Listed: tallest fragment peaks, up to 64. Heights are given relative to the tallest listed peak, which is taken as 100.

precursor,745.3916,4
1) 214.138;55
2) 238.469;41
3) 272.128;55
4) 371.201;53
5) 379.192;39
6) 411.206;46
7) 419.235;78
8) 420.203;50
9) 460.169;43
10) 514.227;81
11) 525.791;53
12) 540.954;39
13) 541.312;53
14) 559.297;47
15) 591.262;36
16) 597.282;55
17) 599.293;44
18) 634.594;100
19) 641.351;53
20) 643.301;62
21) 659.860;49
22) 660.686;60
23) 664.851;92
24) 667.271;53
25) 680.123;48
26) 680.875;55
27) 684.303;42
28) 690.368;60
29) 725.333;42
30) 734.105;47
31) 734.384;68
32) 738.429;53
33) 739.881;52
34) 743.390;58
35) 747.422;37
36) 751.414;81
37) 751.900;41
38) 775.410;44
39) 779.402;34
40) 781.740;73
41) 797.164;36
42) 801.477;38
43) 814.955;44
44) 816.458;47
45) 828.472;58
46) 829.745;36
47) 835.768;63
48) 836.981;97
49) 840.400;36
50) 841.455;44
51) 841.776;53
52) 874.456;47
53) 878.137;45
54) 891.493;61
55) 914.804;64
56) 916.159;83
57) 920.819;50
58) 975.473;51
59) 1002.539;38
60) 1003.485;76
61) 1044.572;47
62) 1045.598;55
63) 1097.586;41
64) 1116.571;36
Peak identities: 1002.539 -> y8; 1116.571 -> y9 +N; 371.201 -> b3 +DRV; 874.456 -> b8; 751.414 -> b13++; 743.390 -> b19+++; 878.137 -> b22+++ +LYK; 920.819 -> b23+++ +Q; 841.455 -> b15-H2O++
Suggested sequence: DRVITTSTRTWALPTYNNHLYKQIS
Probability correct: 60%
Precursor neutral mass: 2977.537 Da

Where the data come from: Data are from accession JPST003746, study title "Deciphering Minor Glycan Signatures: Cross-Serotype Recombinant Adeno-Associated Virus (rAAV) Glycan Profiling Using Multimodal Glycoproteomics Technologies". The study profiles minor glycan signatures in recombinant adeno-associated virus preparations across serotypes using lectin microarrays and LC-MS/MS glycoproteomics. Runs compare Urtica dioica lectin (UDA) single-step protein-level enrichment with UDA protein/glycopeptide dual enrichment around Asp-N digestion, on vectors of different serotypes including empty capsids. Sample details: organism: adeno-associated virus (recombinant vector); material: purified recombinant AAV vector preparation. The digest was prepared with Asp-N. Measurements were performed with timsTOF fleX MALDI-2 as the instrument.